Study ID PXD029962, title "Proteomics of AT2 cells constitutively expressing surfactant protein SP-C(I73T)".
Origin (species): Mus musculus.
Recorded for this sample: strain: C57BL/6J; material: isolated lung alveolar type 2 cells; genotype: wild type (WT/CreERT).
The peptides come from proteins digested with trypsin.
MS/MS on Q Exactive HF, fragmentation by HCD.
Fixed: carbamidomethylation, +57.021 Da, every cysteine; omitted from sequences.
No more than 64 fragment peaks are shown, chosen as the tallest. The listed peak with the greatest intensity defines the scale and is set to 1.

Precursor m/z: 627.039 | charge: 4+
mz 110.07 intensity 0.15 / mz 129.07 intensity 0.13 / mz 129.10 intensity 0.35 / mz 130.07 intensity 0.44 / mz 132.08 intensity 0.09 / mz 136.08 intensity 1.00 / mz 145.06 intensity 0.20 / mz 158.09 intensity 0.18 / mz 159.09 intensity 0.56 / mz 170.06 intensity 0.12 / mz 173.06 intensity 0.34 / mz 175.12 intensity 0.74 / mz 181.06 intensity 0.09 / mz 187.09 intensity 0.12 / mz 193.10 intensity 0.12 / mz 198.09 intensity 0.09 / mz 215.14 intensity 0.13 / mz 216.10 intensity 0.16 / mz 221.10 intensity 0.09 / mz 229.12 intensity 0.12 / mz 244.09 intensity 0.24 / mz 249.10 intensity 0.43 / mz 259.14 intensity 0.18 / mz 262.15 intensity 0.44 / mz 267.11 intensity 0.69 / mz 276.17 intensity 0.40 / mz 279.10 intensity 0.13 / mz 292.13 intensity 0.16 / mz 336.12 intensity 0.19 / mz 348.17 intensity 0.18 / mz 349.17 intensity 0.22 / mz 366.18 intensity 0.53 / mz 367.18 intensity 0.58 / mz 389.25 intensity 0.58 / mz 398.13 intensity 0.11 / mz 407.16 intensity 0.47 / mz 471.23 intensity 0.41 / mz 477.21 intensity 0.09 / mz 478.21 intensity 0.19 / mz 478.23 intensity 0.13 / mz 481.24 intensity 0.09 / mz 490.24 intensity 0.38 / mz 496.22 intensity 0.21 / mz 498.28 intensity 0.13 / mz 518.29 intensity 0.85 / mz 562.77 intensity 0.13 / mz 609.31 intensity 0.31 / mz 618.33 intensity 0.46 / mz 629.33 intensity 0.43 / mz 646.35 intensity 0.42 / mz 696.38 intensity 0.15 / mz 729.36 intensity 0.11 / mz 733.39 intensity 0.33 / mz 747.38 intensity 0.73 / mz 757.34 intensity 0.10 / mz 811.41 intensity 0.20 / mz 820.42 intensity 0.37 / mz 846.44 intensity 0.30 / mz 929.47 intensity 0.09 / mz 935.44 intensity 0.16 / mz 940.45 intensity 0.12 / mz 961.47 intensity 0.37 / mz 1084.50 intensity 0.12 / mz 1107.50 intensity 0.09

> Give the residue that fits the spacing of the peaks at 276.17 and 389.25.
That is a gap of 113.08, so it matches leucine or isoleucine (L/I) (residue mass 113.08).

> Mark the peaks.
175.12: y1 +R | 276.17: y2 +T | 389.25: y3 +I | 518.29: y4 +E | 646.35: y5 +Q | 733.39: y6 +S | 820.42: y7 +S | 935.44: y8 +D | 1107.50: y10 +DG | 173.06: b2 +DG | 244.09: b3 +A | 471.23: b5 +AR | 696.38: b7 +PK | 811.41: b8 +D | 940.45: b9 +E | 1084.50: b11 +GS | 757.34: b14++ +WQD | 158.09: y1-NH3 | 259.14: y2-NH3 | 629.33: y5-NH3 | 490.24: b10-H2O++ | 145.06: a2 | 216.10: a3 | 129.07: GA internal | 215.14: IT internal | 159.09: Imm-W

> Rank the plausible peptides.
DGAARPKDEGSWQDGDSSQEITR
Certainty: 0.99
Competing matches: n/a

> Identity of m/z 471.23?
Identity of m/z 471.23: b5 - the first 5 residues (DGAAR), charge 1+.